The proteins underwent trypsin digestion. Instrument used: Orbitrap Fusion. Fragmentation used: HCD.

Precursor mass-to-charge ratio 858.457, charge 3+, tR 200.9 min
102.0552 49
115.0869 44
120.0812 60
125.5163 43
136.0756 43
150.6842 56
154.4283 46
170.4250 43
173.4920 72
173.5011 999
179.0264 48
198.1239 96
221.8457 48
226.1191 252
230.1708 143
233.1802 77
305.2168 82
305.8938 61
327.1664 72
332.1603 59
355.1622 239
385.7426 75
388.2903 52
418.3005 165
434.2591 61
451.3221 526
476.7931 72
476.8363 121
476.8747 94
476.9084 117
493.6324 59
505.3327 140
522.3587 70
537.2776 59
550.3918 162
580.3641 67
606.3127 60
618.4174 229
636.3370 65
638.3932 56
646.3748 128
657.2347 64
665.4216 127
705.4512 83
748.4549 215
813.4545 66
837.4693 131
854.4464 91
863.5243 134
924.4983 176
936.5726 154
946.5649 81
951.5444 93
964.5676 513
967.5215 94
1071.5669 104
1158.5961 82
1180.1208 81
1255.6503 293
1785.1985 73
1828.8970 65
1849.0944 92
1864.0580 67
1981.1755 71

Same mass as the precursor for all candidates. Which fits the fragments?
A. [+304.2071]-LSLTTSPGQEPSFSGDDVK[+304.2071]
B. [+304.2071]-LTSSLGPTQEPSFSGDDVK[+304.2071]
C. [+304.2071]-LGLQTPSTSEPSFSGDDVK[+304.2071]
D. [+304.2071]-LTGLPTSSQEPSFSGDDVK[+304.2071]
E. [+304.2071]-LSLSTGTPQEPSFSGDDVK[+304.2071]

It's E: [+304.2071]-LSLSTGTPQEPSFSGDDVK[+304.2071].

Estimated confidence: very strong, 99%
Fragment matches: imm(E) = 102.06 | imm(F) = 120.08 | intact tag = 305.22 | int TPQ = 327.17 | int PSF = 332.16 | int PQE = 355.16 | b1 = 418.30 | y1 = 451.32 | b2 = 505.33 | y2 = 550.39 | b3 = 618.42 | y3 = 665.42 | b4 = 705.45 | y5 = 837.47 | b6 = 863.52 | y6 = 924.50 | a7 = 936.57 | b7-H2O = 946.56 | b7 = 964.57 | y7 = 1071.57 | y8 = 1158.60 | y9 = 1255.65